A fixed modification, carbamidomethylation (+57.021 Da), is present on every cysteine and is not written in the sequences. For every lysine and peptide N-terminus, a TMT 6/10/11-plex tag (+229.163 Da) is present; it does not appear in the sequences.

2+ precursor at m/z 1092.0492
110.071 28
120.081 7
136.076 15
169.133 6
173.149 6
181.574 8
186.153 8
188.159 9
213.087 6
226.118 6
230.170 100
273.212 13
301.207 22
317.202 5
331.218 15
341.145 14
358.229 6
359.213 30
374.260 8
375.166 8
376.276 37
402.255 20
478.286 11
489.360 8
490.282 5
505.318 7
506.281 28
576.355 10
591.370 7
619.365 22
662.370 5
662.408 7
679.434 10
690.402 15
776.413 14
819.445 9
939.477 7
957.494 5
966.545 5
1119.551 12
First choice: SNSLLESTDYWLQNQR
Match probability: 60%
Other contenders: SPLEEESHSTWM(+15.99)FK at M+1 (prob. 5%)
Measured neutral mass: 2182.084 Da
Fragment annotation (best match):
110.071 28 ?
120.081 7 ?
136.076 15 imm(Y)
169.133 6 ?
173.149 6 ?
181.574 8 ?
186.153 8 ?
188.159 9 ?
213.087 6 ?
226.118 6 ?
230.170 100 cleaved tag
273.212 13 ?
301.207 22 ?
317.202 5 b1
331.218 15 ?
341.145 14 ?
358.229 6 ?
359.213 30 ?
374.260 8 ?
375.166 8 ?
376.276 37 ?
402.255 20 ?
478.286 11 ?
489.360 8 ?
490.282 5 a3
505.318 7 ?
506.281 28 ?
576.355 10 ?
591.370 7 ?
619.365 22 ?
662.370 5 ?
662.408 7 ?
679.434 10 ?
690.402 15 ?
776.413 14 ?
819.445 9 ?
939.477 7 ?
957.494 5 ?
966.545 5 ?
1119.551 12 ?

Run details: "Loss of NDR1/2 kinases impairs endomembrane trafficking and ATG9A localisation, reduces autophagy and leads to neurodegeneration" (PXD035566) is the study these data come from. Taxonomy: Mus musculus. The study asks how loss of the kinases NDR1 and NDR2 in neurons affects brain proteostasis, endocytosis and autophagy. Hippocampi from five neuron-specific Ndr1/2 double knockout mice and five control littermates at postnatal day 20 were TMT 10-plex labelled and analysed for total proteome and phosphoproteome. Only two runs are deposited: one high-pH fraction of the total proteome acquired with two fragmentation methods. Experimental condition: strain: C57BL/6J background; material: hippocampus; time: postnatal day 20; extract: total proteome (phospho-enrichment flow-through), high-pH reversed-phase fraction; tmt mix: 5 control and 5 Ndr1/2 double knockout hippocampi; fraction: high-pH fraction 4. Protein cleavage by trypsin. MS/MS on Orbitrap Eclipse, fragmentation by HCD.